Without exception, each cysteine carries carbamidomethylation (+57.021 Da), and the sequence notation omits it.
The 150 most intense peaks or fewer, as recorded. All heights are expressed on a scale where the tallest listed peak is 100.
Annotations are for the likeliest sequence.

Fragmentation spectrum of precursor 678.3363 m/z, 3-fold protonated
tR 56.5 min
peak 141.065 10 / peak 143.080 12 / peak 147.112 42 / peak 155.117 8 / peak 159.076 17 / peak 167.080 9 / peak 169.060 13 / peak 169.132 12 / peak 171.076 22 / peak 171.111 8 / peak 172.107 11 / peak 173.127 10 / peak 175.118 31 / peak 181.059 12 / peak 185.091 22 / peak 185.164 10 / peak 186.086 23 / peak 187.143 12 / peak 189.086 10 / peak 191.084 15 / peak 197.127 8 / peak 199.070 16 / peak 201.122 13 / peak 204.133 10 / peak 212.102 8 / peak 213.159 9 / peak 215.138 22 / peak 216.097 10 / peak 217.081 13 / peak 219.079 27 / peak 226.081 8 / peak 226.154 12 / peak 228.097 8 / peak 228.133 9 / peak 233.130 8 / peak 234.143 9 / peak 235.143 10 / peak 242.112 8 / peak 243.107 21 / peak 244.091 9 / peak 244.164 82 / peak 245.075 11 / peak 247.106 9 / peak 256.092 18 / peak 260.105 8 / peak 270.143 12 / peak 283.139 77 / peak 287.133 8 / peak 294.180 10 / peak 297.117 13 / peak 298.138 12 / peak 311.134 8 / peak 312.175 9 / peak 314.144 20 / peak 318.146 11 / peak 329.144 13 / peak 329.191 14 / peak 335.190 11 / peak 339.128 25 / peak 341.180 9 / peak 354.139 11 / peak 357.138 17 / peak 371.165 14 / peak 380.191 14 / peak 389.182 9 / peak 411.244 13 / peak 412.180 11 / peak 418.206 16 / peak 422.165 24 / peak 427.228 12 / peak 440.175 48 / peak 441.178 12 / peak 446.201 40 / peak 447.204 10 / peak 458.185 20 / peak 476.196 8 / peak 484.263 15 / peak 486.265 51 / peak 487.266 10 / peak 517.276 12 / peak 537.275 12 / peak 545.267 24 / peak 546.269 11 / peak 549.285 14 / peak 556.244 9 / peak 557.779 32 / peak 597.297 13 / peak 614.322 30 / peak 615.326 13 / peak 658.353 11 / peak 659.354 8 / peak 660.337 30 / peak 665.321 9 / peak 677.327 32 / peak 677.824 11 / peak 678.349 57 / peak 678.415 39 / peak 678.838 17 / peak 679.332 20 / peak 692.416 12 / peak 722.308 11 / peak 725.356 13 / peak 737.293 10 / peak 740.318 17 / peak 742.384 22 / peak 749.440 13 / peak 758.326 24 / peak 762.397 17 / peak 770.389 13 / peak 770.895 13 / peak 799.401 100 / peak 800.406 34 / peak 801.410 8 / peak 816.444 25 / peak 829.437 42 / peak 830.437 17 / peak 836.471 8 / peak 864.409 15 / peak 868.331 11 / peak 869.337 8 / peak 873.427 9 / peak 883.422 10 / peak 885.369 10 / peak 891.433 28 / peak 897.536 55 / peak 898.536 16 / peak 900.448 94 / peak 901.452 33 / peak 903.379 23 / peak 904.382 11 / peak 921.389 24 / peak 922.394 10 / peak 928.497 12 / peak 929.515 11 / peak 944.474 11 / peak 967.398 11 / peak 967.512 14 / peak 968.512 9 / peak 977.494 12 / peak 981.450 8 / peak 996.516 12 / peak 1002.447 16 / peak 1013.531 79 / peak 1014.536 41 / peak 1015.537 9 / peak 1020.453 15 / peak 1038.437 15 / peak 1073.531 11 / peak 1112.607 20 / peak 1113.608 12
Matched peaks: 147.11 -> y1+, 189.09 -> a2+, 199.07 -> b2-H2O+, 217.08 -> b2+, 226.15 -> y2-H2O+, 243.11 -> QGG internal, 244.16 -> y2+, 256.09 -> b3-H2O+, 283.14 -> PGQ internal, 287.13 -> TGQ internal, 314.14 -> GQQ internal, 357.14 -> b4-H2O+, 371.17 -> GQQG internal, 446.20 -> PGQY internal, 447.20 -> PGQY internal iso1, 458.19 -> b5-H2O+, 476.20 -> b5+, 486.27 -> y5+, 487.27 -> y5+ iso1, 545.27 -> PGQYV internal, 546.27 -> PGQYV internal iso1, 597.30 -> y6-NH3+, 614.32 -> y6+, 615.33 -> y6+ iso1, 658.35 -> PGQYVL internal, 659.35 -> PGQYVL internal iso1, 725.36 -> y7-NH3+, 740.32 -> b8-H2O+, 742.38 -> y7+, 758.33 -> b8+, 770.39 -> y15-H2O++, 770.90 -> y15-H2O++ iso1, 799.40 -> y8+, 800.41 -> y8+ iso1, 801.41 -> y8+ iso2, 883.42 -> y9-NH3+, 900.45 -> y9+, 901.45 -> y9+ iso1, 903.38 -> b9-H2O+, 904.38 -> b9-H2O+ iso1, 921.39 -> b9+, 922.39 -> b9+ iso1, 1002.45 -> b10-H2O+, 1013.53 -> y10+, 1014.54 -> y10+ iso1, 1015.54 -> y10+ iso2, 1020.45 -> b10+, 1112.61 -> y11+, 1113.61 -> y11+ iso1
Sequence: ESGTTPGQYVLTGQQGGQPK (99%)
Modifications: none; Theoretical neutral mass: 2031.9861 Da; Organism: Sparus aurata; Neutral mass: 2031.987 Da

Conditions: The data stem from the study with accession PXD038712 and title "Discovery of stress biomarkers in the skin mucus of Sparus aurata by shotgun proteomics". This one is from Sparus aurata. Sample conditions: material: skin mucus; treatment: hypoxia. Proteolysis: trypsin. Data acquired on Q Exactive.